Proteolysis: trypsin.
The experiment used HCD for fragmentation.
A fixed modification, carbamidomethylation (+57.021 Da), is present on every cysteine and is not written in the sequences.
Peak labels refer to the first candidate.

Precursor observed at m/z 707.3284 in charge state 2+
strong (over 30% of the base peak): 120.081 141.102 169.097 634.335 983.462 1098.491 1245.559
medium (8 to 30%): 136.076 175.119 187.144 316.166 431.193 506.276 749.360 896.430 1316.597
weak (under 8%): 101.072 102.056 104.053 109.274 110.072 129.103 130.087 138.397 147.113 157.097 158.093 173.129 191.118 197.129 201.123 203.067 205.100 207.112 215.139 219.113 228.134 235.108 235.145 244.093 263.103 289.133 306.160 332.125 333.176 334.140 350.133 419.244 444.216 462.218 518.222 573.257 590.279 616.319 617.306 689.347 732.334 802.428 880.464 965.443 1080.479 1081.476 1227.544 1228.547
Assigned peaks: 169.097 = b(2), 141.102 = a(2), 1245.559 = y(10), 983.462 = y(8), 1098.491 = y(9), 120.081 = Imm-F, 634.335 = y(5), 1316.597 = y(11), 175.119 = y(1), 749.360 = y(6), 896.430 = y(7), 431.193 = b(4), 316.166 = b(3), 506.276 = y(4), 101.072 = Imm-Q, 306.160 = y(2), 263.103 = int. FD, 191.118 = int. AF-CO, 235.108 = int. SF, 350.133 = int. FDS, 617.306 = y(5)-NH3, 207.112 = int. SF-CO, 104.053 = Imm-M, 219.113 = int. AF, 1228.547 = y(10)-H2O isotope, 201.123 = int. SI, 289.133 = y(2)-NH3, 419.244 = y(3), 965.443 = y(8)-H2O, 518.222 = b(5), 332.125 = int. FDS-H2O, 334.140 = int. AFD, 1227.544 = y(10)-H2O, 1081.476 = y(9)-H2O isotope, 244.093 = int. DQ, 158.093 = y(1)-NH3, 203.067 = int. DS, 1080.479 = y(9)-H2O, 732.334 = y(6)-NH3, 616.319 = y(5)-H2O, 173.129 = int. SI-CO
Match: PAFDSFDQSIMR
Estimated probability: 99%
Close rivals: none
Formula: C62H92N16O20S
Theoretical neutral mass: 1412.6395 Da
Bond coverage: 11 of 11
Measured neutral mass: 1412.642 Da